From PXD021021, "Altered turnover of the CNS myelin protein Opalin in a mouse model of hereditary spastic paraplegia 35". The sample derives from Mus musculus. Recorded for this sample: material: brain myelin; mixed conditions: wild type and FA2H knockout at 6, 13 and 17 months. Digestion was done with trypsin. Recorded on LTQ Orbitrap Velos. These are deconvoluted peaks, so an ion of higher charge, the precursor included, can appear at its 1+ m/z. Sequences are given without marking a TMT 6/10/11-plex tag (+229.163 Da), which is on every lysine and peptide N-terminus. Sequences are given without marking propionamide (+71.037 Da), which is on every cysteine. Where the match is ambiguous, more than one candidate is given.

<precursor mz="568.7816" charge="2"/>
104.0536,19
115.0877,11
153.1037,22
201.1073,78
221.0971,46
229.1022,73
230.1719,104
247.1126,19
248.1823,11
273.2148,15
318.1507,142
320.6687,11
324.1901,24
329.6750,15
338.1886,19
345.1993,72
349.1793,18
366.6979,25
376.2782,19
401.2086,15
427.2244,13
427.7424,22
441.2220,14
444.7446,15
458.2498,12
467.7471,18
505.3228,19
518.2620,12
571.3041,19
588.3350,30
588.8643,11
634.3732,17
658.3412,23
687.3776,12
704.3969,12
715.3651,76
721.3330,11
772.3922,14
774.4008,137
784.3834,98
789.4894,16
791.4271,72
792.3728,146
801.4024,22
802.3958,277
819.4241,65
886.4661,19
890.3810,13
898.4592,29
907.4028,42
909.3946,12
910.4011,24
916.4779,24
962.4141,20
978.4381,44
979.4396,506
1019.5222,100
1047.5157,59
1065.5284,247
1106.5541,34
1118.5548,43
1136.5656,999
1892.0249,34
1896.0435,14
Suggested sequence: DSRSGSPMA
Estimated probability: 99%
Mods: only the fixed ones
Chemical formula: C42[13C]4H78N13[15N]O17S
Mass error: -0.7 ppm
Explained intensity: 56%
Bond coverage: 7 of 8
From protein: Myelin basic protein (Mbp, P04370)
Residues: 240-248
Protein's organism: Mus musculus
Order taken from the database: S2-R3
Fragment annotation:
ion	m/z
M immonium	104.0536
y2	221.0971
intact tag	230.1719
y3	318.1507
b4-17^2	329.6750
b4^2	338.1886
b1	345.1993
b5^2	366.6979
b6-18^2	401.2086
b3-17	571.3041
b3	588.3350
b4-17	658.3412
b5-17	715.3651
a6	791.4271
y8	792.3728
b6-17	802.3958
b6	819.4241
b7-18	898.4592
b7	916.4779
a8	1019.5222
b8	1047.5157
prec	1136.5656